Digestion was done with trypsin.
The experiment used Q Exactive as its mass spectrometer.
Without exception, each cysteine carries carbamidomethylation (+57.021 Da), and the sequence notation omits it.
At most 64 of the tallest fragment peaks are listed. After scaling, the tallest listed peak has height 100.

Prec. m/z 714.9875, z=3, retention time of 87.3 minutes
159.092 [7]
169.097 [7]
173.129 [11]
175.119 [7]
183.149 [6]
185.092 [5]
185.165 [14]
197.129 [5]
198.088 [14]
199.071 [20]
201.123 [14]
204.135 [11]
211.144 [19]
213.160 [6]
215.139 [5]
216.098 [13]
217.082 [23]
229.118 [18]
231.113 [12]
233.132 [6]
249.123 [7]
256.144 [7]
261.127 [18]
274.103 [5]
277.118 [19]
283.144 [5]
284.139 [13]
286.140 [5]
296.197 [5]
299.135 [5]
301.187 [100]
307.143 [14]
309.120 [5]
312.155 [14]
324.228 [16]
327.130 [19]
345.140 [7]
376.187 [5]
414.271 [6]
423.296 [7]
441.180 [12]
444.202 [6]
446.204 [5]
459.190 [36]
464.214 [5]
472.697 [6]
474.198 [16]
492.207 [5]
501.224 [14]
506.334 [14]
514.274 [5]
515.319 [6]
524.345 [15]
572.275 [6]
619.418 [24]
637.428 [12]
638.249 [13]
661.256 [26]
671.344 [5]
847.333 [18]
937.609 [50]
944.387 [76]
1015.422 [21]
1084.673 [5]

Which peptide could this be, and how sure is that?
ESLM[+15.9949]LVEFYAPWCGHCK
Confidence: 0.99
Runners-up: none found

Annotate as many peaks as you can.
[(944.387, "y7"), (459.190, "b4-H2O"), (661.256, "y5"), (217.082, "b2"), (1015.422, "y8"), (199.071, "b2-H2O"), (847.333, "y6"), (501.224, "y4"), (307.143, "y2"), (312.155, "b3-H2O"), (638.249, "int. PWCGH"), (159.092, "W immonium"), (572.275, "b5-H2O"), (444.202, "y3"), (472.697, "y7^2+"), (376.187, "int. VEF"), (671.344, "b6-H2O")]

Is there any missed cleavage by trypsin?
The peptide contains none.